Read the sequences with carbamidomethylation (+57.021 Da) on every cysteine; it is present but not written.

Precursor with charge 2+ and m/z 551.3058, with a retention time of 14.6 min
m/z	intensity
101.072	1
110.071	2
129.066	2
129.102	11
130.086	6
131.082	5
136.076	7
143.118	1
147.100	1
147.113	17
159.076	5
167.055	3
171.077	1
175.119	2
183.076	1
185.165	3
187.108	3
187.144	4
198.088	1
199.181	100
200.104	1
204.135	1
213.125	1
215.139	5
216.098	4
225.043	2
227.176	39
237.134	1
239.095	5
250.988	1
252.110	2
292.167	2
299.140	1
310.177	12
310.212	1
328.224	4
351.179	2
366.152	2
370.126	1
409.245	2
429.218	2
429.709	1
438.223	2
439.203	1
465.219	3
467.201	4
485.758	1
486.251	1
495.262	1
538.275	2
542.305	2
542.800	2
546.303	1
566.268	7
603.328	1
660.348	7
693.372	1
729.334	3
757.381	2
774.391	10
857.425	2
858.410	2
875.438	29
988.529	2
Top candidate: LLTNGGHVYK
Confidence in the match: 99%
Lower-ranked matches: none close
Modified residues: none
Elemental formula: C50H80N14O14
Monoisotopic mass: 1100.5978 Da
Share of listed intensity explained: 82%
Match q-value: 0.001
Precursor neutral mass: 1100.597 Da
Order not shown by the fragments: none
Fragment assignments: [(199.181, "a2"), (227.176, "b2"), (875.438, "y8"), (147.113, "y1"), (310.177, "y2"), (129.102, "y1-H2O"), (774.391, "y7"), (660.348, "y6"), (136.076, "imm(Y)"), (130.086, "y1-NH3"), (215.139, "internal LT"), (328.224, "b3"), (216.098, "internal TN"), (187.144, "internal LT-CO"), (988.529, "y9"), (857.425, "y8-H2O"), (409.245, "y3"), (858.410, "y8-NH3"), (110.071, "imm(H)"), (429.218, "y8-H2O^2"), (438.223, "y8^2"), (542.305, "precursor-H2O^2"), (366.152, "internal NGGH"), (351.179, "internal GGHV"), (252.110, "internal GGH"), (292.167, "y2-H2O"), (542.800, "precursor-NH3^2"), (603.328, "y5"), (546.303, "y4"), (237.134, "internal HV"), (485.758, "y9-H2O^2"), (693.372, "b7"), (310.212, "b3-H2O"), (486.251, "y9-NH3^2"), (429.709, "y8-NH3^2"), (198.088, "internal TN-H2O")]

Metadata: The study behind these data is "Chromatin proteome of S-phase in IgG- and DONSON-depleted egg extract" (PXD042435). Source species: Xenopus laevis. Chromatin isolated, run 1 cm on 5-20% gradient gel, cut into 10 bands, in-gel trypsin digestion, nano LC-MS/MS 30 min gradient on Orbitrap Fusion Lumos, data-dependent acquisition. The sample: material: egg extract replicating chromatin; fraction: band 07. The proteins had been digested by trypsin. The peptides were measured on Orbitrap Fusion Lumos.